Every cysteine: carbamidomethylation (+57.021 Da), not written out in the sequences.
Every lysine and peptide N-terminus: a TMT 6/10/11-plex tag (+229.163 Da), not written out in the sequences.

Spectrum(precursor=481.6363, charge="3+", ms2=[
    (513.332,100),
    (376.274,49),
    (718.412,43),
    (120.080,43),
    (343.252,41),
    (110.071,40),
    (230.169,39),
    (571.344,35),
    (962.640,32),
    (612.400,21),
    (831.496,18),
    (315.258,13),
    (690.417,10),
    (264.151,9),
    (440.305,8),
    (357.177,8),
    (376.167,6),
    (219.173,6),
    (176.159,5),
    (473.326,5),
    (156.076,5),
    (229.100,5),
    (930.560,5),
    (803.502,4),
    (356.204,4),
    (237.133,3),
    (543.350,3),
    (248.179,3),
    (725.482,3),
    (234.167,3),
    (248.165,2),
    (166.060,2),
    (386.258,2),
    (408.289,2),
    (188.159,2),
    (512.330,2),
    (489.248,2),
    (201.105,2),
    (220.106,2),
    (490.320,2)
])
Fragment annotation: {"110.071": "immonium H", "120.080": "immonium F", "201.105": "internal PM-CO", "229.100": "internal PM", "230.169": "tag ion", "237.133": "internal VH", "315.258": "a1+", "343.252": "b1+", "376.167": "internal PMF", "376.274": "y1+", "440.305": "b2+", "489.248": "internal PMFL", "513.332": "y2+", "543.350": "a3+", "571.344": "b3+", "612.400": "y3+", "690.417": "a4+", "718.412": "b4+", "725.482": "y4+", "803.502": "a5+", "831.496": "b5+", "930.560": "b6+"}
Plausible peptides:
- IPMFLVHK | secure
Molecular formula: C64[13C]8H117N13[15N]2O13S
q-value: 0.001
Measured neutral mass: 1441.887 Da
Order not shown by the fragments: none

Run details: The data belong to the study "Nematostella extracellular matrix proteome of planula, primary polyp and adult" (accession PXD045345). The sample was prepared from Nematostella vectensis. Sample conditions: material: decellularized mesoglea (extracellular matrix). Protein digestion was performed with trypsin. The experiment used Q Exactive as its mass spectrometer.